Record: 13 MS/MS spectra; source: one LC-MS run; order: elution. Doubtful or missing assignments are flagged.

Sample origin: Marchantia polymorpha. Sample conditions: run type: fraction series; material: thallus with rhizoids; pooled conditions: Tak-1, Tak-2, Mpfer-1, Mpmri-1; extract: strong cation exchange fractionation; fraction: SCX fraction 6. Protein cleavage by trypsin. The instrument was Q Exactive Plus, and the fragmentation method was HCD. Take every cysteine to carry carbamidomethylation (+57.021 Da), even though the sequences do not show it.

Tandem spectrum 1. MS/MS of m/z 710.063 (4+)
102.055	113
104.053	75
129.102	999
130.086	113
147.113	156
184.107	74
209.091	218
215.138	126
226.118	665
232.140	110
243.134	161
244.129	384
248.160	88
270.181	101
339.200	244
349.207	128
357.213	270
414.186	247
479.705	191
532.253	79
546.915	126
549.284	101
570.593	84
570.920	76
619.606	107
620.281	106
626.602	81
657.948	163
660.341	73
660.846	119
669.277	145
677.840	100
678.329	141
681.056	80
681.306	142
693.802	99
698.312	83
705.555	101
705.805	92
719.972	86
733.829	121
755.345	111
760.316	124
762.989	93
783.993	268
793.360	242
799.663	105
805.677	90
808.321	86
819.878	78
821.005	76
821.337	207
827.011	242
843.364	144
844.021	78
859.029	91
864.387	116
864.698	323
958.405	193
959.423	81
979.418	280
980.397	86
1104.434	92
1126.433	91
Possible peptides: {"DKLEAASDEQREHEAM(ox)DADEAETTK via the M+2 peak": "99%"}
Peak annotations: 147.113 [y1 +K], 248.160 [y2 +T], 349.207 [y3 +T], 549.284 [y5 +AE], 678.329 [y6 +E], 793.360 [y7 +D], 864.387 [y8 +A], 979.418 [y9 +D], 669.277 [y17³⁺], 760.316 [y20³⁺ +ASD], 783.993 [y21³⁺ +A], 827.011 [y22³⁺ +E], 864.698 [y23³⁺ +L], 244.129 [b2 +DK], 357.213 [b3 +L], 959.423 [b9], 755.345 [b13²⁺], 546.915 [b14³⁺ +E], 570.593 [b15³⁺ +A], 619.606 [b16³⁺ +M(ox)], 657.948 [b17³⁺ +D], 719.972 [b19³⁺ +AD], 762.989 [b20³⁺ +E], 129.102 [y1-H2O], 130.086 [y1-NH3], 226.118 [b2-H2O], 339.200 [b3-H2O], 215.138 [internal LE-CO], 243.134 [internal LE], 102.055 [imm. E], 104.053 [imm. M]

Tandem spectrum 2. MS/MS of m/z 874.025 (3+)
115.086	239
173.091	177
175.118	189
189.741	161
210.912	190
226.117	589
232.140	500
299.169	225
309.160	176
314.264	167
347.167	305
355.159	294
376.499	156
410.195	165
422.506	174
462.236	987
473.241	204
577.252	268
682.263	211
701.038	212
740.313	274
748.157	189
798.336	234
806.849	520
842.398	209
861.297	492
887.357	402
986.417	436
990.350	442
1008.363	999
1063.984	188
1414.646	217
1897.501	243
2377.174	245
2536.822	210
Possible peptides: {"YHDDGEGSFPQESGQVM(ox)YTEN(deam)GR": "90%"}
Peak annotations: 175.118 [y1 +R], 232.140 [y2 +G], 347.167 [y3 +N(deam)], 577.252 [y5 +TE], 740.313 [y6 +Y], 887.357 [y7 +M(ox)], 986.417 [y8 +V], 806.849 [y14²⁺], 861.297 [b8], 1008.363 [b9 +F], 798.336 [y14-NH3²⁺], 990.350 [b9-H2O], 226.117 [internal PQ], 355.159 [internal PQE]

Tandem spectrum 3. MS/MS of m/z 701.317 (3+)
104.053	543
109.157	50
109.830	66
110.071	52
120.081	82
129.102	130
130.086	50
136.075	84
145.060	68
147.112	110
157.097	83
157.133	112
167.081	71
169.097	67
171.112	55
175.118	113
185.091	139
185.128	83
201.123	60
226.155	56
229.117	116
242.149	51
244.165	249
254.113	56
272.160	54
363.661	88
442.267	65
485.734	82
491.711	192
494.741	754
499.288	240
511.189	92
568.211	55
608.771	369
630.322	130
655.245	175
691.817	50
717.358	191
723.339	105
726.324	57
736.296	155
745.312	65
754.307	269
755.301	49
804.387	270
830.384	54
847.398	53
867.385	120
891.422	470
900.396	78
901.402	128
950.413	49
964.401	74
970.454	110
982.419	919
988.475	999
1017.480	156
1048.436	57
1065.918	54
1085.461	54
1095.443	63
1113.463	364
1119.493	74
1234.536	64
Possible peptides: {"SGDGGHGSVLDMPSSSMGPTPK via the M+1 peak": "99%"}
Peak annotations: 147.112 [y1 +K], 244.165 [y2 +P], 442.267 [y4 +PT], 499.288 [y5 +G], 630.322 [y6 +M], 717.358 [y7 +S], 804.387 [y8 +S], 891.422 [y9 +S], 988.475 [y10 +P], 494.741 [y10²⁺], 1234.536 [y12 +DM], 145.060 [b2 +SG], 511.189 [b6], 568.211 [b7 +G], 655.245 [b8 +S], 754.307 [b9 +V], 867.385 [b10 +L], 982.419 [b11 +D], 491.711 [b11²⁺], 1113.463 [b12 +M], 736.296 [b16²⁺], 129.102 [y1-H2O], 130.086 [y1-NH3], 226.155 [y2-H2O], 970.454 [y10-H2O], 485.734 [y10-H2O²⁺], 608.771 [y12-H2O²⁺], 964.401 [b11-H2O], 1095.443 [b12-H2O], 1085.461 [a12], 157.097 [internal PS-CO], 167.081 [internal PS-H2O], 185.091 [internal PS], 201.123 [internal LD-CO], 229.117 [internal LD], 104.053 [imm. M], 110.071 [imm. H]

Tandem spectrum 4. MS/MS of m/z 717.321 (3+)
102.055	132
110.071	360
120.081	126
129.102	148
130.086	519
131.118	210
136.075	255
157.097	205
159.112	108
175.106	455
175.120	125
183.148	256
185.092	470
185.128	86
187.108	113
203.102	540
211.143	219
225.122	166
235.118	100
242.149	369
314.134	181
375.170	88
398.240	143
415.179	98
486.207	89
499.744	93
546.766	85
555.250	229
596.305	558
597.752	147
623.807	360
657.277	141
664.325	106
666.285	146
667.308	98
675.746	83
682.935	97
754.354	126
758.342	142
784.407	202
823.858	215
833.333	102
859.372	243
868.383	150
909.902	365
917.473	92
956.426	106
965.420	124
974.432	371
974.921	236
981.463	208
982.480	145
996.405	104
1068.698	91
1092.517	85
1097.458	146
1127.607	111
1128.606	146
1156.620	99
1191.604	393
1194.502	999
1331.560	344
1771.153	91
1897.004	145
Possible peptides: {"TTETAMAIHPTYYDEN(-nh3)GPR": "70%"}
Peak annotations: 175.120 [y1 +R], 555.250 [y5], 833.333 [y7 +YD], 996.405 [y8 +Y], 1097.458 [y9 +T], 1194.502 [y10 +P], 597.752 [y10²⁺], 1331.560 [y11 +H], 666.285 [y11²⁺], 758.342 [y13²⁺ +AI], 823.858 [y14²⁺ +M], 859.372 [y15²⁺ +A], 909.902 [y16²⁺ +T], 974.432 [y17²⁺ +E], 203.102 [b2 +TT], 657.277 [y11-H2O²⁺], 965.420 [y17-H2O²⁺], 185.092 [b2-H2O], 314.134 [b3-H2O], 415.179 [b4-H2O], 175.106 [a2], 185.128 [internal AI], 235.118 [internal HP], 375.170 [internal TAMA], 102.055 [imm. E], 110.071 [imm. H], 136.075 [imm. Y]

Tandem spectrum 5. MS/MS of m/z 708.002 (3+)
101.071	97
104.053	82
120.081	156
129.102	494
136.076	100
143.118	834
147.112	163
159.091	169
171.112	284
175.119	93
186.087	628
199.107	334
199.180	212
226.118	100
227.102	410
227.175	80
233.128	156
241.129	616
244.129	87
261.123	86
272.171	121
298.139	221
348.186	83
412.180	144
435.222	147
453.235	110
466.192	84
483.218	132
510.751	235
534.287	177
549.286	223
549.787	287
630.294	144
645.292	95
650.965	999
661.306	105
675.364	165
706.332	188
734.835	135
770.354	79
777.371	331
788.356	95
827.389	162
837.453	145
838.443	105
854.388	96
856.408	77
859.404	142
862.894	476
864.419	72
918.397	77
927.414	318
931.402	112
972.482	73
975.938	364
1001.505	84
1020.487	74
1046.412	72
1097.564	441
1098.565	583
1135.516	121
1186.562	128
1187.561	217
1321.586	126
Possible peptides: {"AVPEANAFWDDKAGDVSSNK via the M+1 peak": "99%"}
Peak annotations: 147.112 [y1 +K], 348.186 [y3 +SN], 435.222 [y4 +S], 534.287 [y5 +V], 706.332 [y7 +GD], 777.371 [y8 +A], 453.235 [y9²⁺ +K], 1020.487 [y10 +D], 510.751 [y10²⁺], 1135.516 [y11 +D], 1321.586 [y12 +W], 661.306 [y12²⁺], 734.835 [y13²⁺ +F], 770.354 [y14²⁺ +A], 862.894 [y16²⁺ +AN], 927.414 [y17²⁺ +E], 975.938 [y18²⁺ +P], 650.965 [y18³⁺], 171.112 [b2 +AV], 129.102 [y1-H2O], 244.129 [y2-NH3], 854.388 [y16-NH3²⁺], 143.118 [a2], 298.139 [internal PEA], 412.180 [internal PEAN], 483.218 [internal PEANA], 120.081 [imm. F], 159.091 [imm. W]

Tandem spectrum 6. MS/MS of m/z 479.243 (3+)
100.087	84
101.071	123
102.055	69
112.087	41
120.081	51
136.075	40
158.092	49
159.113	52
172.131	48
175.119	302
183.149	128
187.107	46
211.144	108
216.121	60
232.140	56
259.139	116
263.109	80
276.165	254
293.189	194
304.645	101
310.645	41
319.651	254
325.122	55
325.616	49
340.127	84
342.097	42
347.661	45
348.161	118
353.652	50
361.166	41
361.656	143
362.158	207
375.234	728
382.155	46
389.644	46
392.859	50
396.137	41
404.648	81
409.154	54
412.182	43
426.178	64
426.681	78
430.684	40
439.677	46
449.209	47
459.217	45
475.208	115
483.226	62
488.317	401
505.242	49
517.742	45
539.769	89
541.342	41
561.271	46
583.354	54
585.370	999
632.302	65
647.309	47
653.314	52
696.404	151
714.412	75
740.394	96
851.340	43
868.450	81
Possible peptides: {"VSQLLQEPLVTR plus an iron(III) ion in place of three protons (+52.911 Da), site not determined": "90%"}
Peak annotations: 175.119 [y1 +R], 276.165 [y2 +T], 375.234 [y3 +V], 488.317 [y4 +L], 585.370 [y5 +P], 293.189 [y5²⁺], 187.107 [b2 +VS], 851.340 [b7], 158.092 [y1-NH3], 259.139 [y2-NH3], 439.677 [y7-NH3²⁺], 159.113 [a2], 183.149 [internal PL-CO], 211.144 [internal PL], 101.071 [imm. Q], 112.087 [imm. R-NH3]

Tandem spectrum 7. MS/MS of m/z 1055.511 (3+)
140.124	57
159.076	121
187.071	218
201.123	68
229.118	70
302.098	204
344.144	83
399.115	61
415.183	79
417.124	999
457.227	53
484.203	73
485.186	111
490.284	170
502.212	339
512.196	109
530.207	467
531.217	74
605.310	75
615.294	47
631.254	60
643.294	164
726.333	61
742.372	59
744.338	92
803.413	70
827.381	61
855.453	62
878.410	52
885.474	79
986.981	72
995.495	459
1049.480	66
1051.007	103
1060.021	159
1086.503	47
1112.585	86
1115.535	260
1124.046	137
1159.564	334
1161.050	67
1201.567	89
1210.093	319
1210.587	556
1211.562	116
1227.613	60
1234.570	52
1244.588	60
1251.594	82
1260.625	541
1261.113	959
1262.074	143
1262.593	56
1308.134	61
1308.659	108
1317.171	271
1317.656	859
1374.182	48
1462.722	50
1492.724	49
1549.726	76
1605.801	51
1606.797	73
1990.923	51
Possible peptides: {"DADDILTTAQEPTADLHQDKELHDTLEK via the M+2 peak": "99%"}
Peak annotations: 490.284 [y4], 605.310 [y5 +D], 742.372 [y6 +H], 855.453 [y7 +L], 1112.585 [y9 +KE], 1227.613 [y10 +D], 1492.724 [y12 +HQ], 1605.801 [y13 +L], 803.413 [y13²⁺], 995.495 [y17²⁺], 1060.021 [y18²⁺ +E], 1124.046 [y19²⁺ +Q], 1159.564 [y20²⁺ +A], 1210.093 [y21²⁺ +T], 1260.625 [y22²⁺ +T], 1317.171 [y23²⁺ +L], 187.071 [b2 +DA], 302.098 [b3 +D], 417.124 [b4 +D], 530.207 [b5 +I], 643.294 [b6 +L], 744.338 [b7 +T], 1210.587 [y10-NH3], 986.981 [y17-NH3²⁺], 1051.007 [y18-H2O²⁺], 1115.535 [y19-NH3²⁺], 1201.567 [y21-NH3²⁺], 1251.594 [y22-H2O²⁺], 1308.134 [y23-H2O²⁺], 1308.659 [y23-NH3²⁺], 399.115 [b4-H2O], 512.196 [b5-H2O], 726.333 [b7-H2O], 827.381 [b8-H2O], 159.076 [a2], 502.212 [a5], 615.294 [a6], 201.123 [internal DI-CO], 229.118 [internal DI], 344.144 [internal DDI], 415.183 [internal ADDI], 457.227 [internal DDIL], 1606.797 [y13 M+1]

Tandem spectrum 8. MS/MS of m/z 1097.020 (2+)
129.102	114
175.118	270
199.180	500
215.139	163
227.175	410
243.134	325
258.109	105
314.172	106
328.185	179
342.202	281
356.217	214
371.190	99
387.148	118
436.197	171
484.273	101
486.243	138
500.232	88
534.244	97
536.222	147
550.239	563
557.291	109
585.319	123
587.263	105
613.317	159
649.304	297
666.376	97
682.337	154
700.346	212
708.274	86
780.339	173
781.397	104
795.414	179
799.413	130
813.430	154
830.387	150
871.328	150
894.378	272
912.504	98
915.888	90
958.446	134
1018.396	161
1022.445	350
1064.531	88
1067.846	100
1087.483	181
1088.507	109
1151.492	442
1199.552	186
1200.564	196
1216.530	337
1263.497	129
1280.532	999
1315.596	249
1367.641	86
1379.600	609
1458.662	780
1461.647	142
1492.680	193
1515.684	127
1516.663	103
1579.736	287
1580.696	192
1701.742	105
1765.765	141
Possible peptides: {"LIEAGESLVEEQNMVNNM(ox)R via the M+1 peak": "99%"}
Peak annotations: 175.118 [y1 +R], 436.197 [y3 +NM(ox)], 550.239 [y4 +N], 649.304 [y5 +V], 780.339 [y6 +M], 894.378 [y7 +N], 1022.445 [y8 +Q], 1151.492 [y9 +E], 1280.532 [y10 +E], 1379.600 [y11 +V], 1492.680 [y12 +L], 1579.736 [y13 +S], 1765.765 [y15 +GE], 227.175 [b2 +LI], 356.217 [b3 +E], 484.273 [b5 +AG], 613.317 [b6 +E], 700.346 [b7 +S], 813.430 [b8 +L], 912.504 [b9 +V], 486.243 [y4-CH4SO], 830.387 [y7-CH4SO], 958.446 [y8-CH4SO], 1216.530 [y10-CH4SO], 1263.497 [y10-NH3], 1315.596 [y11-CH4SO], 682.337 [b7-H2O], 795.414 [b8-H2O], 199.180 [a2], 585.319 [a6], 215.139 [internal IE-CO], 243.134 [internal IE], 258.109 [internal EQ], 314.172 [internal IEA], 342.202 [internal LVE], 371.190 [internal IEAG], 387.148 [internal EEQ]

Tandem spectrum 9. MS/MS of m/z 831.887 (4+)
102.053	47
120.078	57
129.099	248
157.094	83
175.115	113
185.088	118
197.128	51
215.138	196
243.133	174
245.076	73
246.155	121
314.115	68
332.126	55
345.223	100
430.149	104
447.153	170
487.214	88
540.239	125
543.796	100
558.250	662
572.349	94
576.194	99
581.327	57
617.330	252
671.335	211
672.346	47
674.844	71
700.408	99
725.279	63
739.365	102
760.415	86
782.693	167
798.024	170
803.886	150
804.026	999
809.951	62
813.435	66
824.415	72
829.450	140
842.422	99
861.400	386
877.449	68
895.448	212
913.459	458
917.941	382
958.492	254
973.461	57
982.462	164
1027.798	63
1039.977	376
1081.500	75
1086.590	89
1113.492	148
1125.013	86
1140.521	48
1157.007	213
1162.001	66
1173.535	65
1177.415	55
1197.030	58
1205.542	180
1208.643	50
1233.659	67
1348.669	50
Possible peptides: {"ELIKDGEGAPSM(ox)DELDEEDFKEEQNLVAR via the M+2 peak": "99%"}
Peak annotations: 246.155 [y2 +AR], 345.223 [y3 +V], 572.349 [y5 +NL], 700.408 [y6 +Q], 829.450 [y7 +E], 958.492 [y8 +E], 1086.590 [y9 +K], 543.796 [y9²⁺], 1233.659 [y10 +F], 617.330 [y10²⁺], 1348.669 [y11 +D], 674.844 [y11²⁺], 739.365 [y12²⁺ +E], 803.886 [y13²⁺ +E], 861.400 [y14²⁺ +D], 917.941 [y15²⁺ +L], 982.462 [y16²⁺ +E], 1039.977 [y17²⁺ +D], 1113.492 [y18²⁺ +M(ox)], 1157.007 [y19²⁺ +S], 1205.542 [y20²⁺ +P], 804.026 [y20³⁺], 243.133 [b2 +EL], 842.422 [b8], 913.459 [b9 +A], 973.461 [y16-H2O²⁺], 1081.500 [y18-CH4SO²⁺], 1125.013 [y19-CH4SO²⁺], 1173.535 [y20-CH4SO²⁺], 1197.030 [y20-NH3²⁺], 581.327 [b5-H2O], 824.415 [b8-H2O], 895.448 [b9-H2O], 102.053 [a1], 215.138 [a2], 245.076 [internal DE], 314.115 [internal PSM(ox)-H2O], 332.126 [internal PSM(ox)], 447.153 [internal PSM(ox)D], 576.194 [internal PSM(ox)DE], 120.078 [imm. F]

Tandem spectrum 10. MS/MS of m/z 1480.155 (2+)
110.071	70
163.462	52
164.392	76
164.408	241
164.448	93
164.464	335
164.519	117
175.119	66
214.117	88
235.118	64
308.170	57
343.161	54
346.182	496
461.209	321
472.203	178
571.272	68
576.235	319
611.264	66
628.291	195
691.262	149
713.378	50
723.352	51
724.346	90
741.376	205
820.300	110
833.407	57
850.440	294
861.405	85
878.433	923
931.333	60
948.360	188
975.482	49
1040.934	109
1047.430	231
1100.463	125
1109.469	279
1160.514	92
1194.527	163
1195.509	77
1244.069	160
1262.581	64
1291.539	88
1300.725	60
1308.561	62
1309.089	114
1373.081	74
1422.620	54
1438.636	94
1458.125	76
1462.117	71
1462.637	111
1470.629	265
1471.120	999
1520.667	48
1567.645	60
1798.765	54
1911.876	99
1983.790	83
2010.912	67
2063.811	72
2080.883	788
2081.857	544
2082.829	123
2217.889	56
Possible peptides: {"NVEEVGLHPGTEEEFMIVQEDDDNGR via the M+1 peak": "99%"}
Peak annotations: 175.119 [y1 +R], 346.182 [y3 +NG], 461.209 [y4 +D], 576.235 [y5 +D], 691.262 [y6 +D], 820.300 [y7 +E], 948.360 [y8 +Q], 1047.430 [y9 +V], 1160.514 [y10 +I], 1291.539 [y11 +M], 1438.636 [y12 +F], 1567.645 [y13 +E], 1983.790 [y17], 2080.883 [y18 +P], 1040.934 [y18²⁺], 1109.469 [y19²⁺ +H], 1194.527 [y21²⁺ +GL], 1244.069 [y22²⁺ +V], 1308.561 [y23²⁺ +E], 1373.081 [y24²⁺ +E], 1422.620 [y25²⁺ +V], 214.117 [b2 +NV], 343.161 [b3 +E], 472.203 [b4 +E], 571.272 [b5 +V], 628.291 [b6 +G], 741.376 [b7 +L], 878.433 [b8 +H], 975.482 [b9 +P], 1262.581 [b12 +GTE], 1520.667 [b14 +EE], 1798.765 [b16 +FM], 1911.876 [b17 +I], 2010.912 [b18 +V], 931.333 [y8-NH3], 2063.811 [y18-NH3], 1100.463 [y19-H2O²⁺], 611.264 [b6-NH3], 724.346 [b7-NH3], 861.405 [b8-NH3], 713.378 [a7], 850.440 [a8], 1470.629 [parent-H2O²⁺], 1471.120 [parent-NH3²⁺], 235.118 [internal HP], 308.170 [internal GLH], 110.071 [imm. H]

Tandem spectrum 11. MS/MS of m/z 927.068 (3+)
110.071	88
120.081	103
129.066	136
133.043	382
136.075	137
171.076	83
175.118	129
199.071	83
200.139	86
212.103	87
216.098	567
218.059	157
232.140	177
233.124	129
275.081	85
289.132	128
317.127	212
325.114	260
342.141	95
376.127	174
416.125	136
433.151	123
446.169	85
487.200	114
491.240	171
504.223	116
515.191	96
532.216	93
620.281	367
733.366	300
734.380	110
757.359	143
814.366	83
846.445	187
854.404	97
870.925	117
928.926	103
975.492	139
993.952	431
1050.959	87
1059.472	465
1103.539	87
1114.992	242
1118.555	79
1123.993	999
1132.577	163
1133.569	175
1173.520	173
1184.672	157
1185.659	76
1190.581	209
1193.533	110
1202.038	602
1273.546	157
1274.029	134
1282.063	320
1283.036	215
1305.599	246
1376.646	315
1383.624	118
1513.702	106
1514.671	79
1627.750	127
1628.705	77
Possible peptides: {"TNCGVEMMDLNHADSQELIECVGR via the M+1 peak": "99%"}
Peak annotations: 175.118 [y1 +R], 232.140 [y2 +G], 491.240 [y4 +CV], 620.281 [y5 +E], 733.366 [y6 +I], 846.445 [y7 +L], 975.492 [y8 +E], 1103.539 [y9 +Q], 1190.581 [y10 +S], 1305.599 [y11 +D], 1376.646 [y12 +A], 1513.702 [y13 +H], 757.359 [y13²⁺], 1627.750 [y14 +N], 870.925 [y15²⁺ +L], 993.952 [y17²⁺ +MD], 1059.472 [y18²⁺ +M], 1123.993 [y19²⁺ +E], 1173.520 [y20²⁺ +V], 1202.038 [y21²⁺ +G], 1282.063 [y22²⁺ +C], 216.098 [b2 +TN], 376.127 [b3 +C], 433.151 [b4 +G], 532.216 [b5 +V], 1274.029 [b22²⁺], 1050.959 [y18-NH3²⁺], 1114.992 [y19-H2O²⁺], 1193.533 [y21-NH3²⁺], 1273.546 [y22-NH3²⁺], 199.071 [b2-NH3], 416.125 [b4-NH3], 515.191 [b5-NH3], 504.223 [a5], 218.059 [internal CG], 275.081 [internal NC], 317.127 [internal CGV], 446.169 [internal CGVE], 110.071 [imm. H], 133.043 [imm. C(cam)]

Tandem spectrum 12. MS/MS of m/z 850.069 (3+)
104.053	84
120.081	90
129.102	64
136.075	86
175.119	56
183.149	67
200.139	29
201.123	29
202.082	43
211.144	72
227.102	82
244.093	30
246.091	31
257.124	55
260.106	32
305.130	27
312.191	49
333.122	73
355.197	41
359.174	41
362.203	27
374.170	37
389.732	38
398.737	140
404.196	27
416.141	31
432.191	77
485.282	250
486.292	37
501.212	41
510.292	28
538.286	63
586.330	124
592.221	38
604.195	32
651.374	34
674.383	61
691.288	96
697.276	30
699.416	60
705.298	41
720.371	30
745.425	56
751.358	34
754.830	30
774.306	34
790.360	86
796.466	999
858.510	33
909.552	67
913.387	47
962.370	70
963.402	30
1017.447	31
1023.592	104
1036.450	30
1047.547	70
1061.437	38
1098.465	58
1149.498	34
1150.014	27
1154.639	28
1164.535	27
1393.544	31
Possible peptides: {"SGGMVCVVGMGDNEMNLPLTPAAAR via the M+1 peak": "99%"}
Peak annotations: 175.119 [y1 +R], 485.282 [y5], 586.330 [y6 +T], 699.416 [y7 +L], 796.466 [y8 +P], 398.737 [y8²⁺], 909.552 [y9 +L], 1023.592 [y10 +N], 1154.639 [y11 +M], 202.082 [b3 +SGG], 333.122 [b4 +M], 432.191 [b5 +V], 592.221 [b6 +C], 691.288 [b7 +V], 790.360 [b8 +V], 1393.544 [b14], 389.732 [y8-H2O²⁺], 404.196 [a5], 183.149 [internal LP-CO], 211.144 [internal LP], 244.093 [internal NE], 246.091 [internal MN], 260.106 [internal VC], 312.191 [internal PLT], 359.174 [internal VCV], 416.141 [internal GDNE], 104.053 [imm. M]

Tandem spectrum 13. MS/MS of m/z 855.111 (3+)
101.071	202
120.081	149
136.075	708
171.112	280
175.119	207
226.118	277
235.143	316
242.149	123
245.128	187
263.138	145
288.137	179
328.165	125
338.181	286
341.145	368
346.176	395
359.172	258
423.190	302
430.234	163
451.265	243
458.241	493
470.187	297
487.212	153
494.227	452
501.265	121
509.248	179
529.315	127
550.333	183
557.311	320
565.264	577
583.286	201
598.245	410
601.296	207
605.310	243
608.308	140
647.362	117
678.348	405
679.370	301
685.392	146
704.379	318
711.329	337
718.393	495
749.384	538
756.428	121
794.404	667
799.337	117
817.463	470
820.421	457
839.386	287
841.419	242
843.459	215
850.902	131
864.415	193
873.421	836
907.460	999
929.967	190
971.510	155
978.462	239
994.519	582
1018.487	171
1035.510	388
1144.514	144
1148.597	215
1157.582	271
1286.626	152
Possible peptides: {"VAVGMVFLPQDEQLQSAALAAM(ox)EK via the M+1 peak": "90%"}
Peak annotations: 423.190 [y3 +M(ox)EK], 494.227 [y4 +A], 565.264 [y5 +A], 678.348 [y6 +L], 749.384 [y7 +A], 820.421 [y8 +A], 907.460 [y9 +S], 1035.510 [y10 +Q], 1148.597 [y11 +L], 873.421 [y16²⁺], 929.967 [y17²⁺ +L], 171.112 [b2 +VA], 458.241 [b5 +VGM], 557.311 [b6 +V], 704.379 [b7 +F], 817.463 [b8 +L], 501.265 [y5-CH4SO], 685.392 [y7-CH4SO], 756.428 [y8-CH4SO], 843.459 [y9-CH4SO], 971.510 [y10-CH4SO], 1018.487 [y10-NH3], 841.419 [y16-CH4SO²⁺], 864.415 [y16-H2O²⁺], 529.315 [a6], 226.118 [internal PQ], 242.149 [internal QL], 288.137 [internal VGM], 341.145 [internal PQD], 359.172 [internal AVGM], 470.187 [internal PQDE], 598.245 [internal PQDEQ], 711.329 [internal PQDEQL], 101.071 [imm. Q], 120.081 [imm. F]